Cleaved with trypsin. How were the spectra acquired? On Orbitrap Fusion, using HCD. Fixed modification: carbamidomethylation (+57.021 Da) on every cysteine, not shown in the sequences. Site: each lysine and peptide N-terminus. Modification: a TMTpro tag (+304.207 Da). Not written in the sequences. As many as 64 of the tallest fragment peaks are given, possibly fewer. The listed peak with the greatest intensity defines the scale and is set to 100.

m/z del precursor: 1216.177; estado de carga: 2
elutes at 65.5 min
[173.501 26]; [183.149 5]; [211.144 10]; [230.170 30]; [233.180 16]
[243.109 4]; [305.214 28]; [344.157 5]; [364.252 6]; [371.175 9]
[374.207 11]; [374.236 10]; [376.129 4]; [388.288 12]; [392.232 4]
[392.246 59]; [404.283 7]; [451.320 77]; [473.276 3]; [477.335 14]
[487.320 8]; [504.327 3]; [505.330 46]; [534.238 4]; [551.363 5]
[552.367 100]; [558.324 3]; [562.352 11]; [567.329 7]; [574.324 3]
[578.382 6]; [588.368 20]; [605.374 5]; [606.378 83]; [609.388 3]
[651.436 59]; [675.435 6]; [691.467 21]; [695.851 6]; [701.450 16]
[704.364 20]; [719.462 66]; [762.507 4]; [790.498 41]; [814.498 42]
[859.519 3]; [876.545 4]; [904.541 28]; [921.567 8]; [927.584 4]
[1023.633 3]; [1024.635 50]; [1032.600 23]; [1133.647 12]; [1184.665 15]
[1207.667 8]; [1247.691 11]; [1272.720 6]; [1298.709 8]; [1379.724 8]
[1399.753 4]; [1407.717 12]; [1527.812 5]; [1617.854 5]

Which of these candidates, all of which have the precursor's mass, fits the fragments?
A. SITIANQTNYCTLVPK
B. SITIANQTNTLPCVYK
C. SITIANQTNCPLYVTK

Which one? C, SITIANQTNCPLYVTK. Matched b and y ions stand at 14 for A, 14 for B and 21 for C.

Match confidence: very high
Peaks accounted for:
  552.367 y2
  606.378 b3
  451.320 y1
  719.462 b4
  392.246 b1
  651.436 y3
  1024.635 y6
  505.330 b2
  814.498 y4
  790.498 b5
  305.214 whole tag
  904.541 b6
  1032.600 b7
  691.467 a4
  588.368 b3-H2O
  701.450 b4-H2O
  1184.665 y7
  477.335 a2
  1407.717 b10
  1133.647 b8
  374.207 int(PLY)
  1247.691 b9
  211.144 int(PL)
  371.175 int(CPL)
  1379.724 a10
  487.320 b2-H2O
  1207.667 prec-NH3++
  1298.709 y8
  578.382 a3
  364.252 a1
  183.149 int(PL-CO)
  1527.812 y10
  344.157 int(NQT)
  1617.854 b12
  927.584 y5
  876.545 a6
  534.238 int(CPLY)
  762.507 a5
  376.129 int(TNC)
  1399.753 y9
  243.109 int(NQ)
  473.276 int(PLYV)
  574.324 int(PLYVT)